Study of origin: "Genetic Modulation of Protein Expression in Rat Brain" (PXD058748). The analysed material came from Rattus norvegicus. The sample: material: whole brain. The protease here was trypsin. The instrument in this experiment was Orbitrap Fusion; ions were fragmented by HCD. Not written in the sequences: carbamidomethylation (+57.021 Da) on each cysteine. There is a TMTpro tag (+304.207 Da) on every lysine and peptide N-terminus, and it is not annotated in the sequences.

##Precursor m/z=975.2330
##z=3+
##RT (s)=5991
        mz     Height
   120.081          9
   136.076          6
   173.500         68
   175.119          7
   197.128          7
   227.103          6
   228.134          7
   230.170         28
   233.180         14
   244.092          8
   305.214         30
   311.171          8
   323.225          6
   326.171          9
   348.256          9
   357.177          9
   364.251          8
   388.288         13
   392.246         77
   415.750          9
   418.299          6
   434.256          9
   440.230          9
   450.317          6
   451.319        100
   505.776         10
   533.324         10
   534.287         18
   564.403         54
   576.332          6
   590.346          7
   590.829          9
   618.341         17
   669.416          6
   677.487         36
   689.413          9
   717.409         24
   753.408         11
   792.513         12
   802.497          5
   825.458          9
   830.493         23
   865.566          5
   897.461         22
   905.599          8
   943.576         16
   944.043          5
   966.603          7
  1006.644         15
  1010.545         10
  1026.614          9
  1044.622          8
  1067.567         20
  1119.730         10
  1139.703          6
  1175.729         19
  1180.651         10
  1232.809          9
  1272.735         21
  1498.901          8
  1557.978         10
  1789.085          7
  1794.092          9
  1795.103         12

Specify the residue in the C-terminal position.
Lysine, written K.

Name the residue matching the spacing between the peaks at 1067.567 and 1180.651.
A residue mass of 113.084, that of leucine or isoleucine (L/I), matches the observed gap of 113.084.

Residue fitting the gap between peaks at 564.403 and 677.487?
A gap of 113.084 fits leucine or isoleucine (L/I), residue mass 113.084.

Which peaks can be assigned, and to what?
451.319 → y1
564.403 → y2
677.487 → y3
865.566 → y5
1175.729 → y8
434.256 → b1
533.324 → b2
590.346 → b3
753.408 → b4
897.461 → b6
1010.545 → b7
1067.567 → b8
1180.651 → b9
228.134 → internal GIG
311.171 → internal PVN
326.171 → internal EVP
357.177 → internal LNE
136.076 → imm Y
305.214 → whole tag

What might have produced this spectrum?
EVGYSGIGLLLNEVPVNTSLIK
Reliability: confident, 99%